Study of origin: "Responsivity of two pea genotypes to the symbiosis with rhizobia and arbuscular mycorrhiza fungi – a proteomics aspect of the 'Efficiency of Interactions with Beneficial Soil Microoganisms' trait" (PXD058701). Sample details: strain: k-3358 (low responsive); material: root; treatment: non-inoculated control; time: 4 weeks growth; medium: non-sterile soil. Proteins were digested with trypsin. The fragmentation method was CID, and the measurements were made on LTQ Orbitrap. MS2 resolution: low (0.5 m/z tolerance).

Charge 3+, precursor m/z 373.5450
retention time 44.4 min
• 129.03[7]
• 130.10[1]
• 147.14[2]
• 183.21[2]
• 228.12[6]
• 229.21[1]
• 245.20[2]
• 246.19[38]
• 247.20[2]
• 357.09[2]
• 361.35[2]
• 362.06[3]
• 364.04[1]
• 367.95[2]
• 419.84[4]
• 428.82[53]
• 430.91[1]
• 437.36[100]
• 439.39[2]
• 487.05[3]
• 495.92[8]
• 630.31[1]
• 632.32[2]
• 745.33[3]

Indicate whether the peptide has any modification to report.
No modifications to list.

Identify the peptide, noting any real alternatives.
KIWSDKDVK (very high)

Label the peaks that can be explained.
y1-H2O 129.03 | y2-H2O 228.12 | y2 246.19 | b7++ 437.36 | y7++ 439.39 | y8++ 495.92 | b5 630.31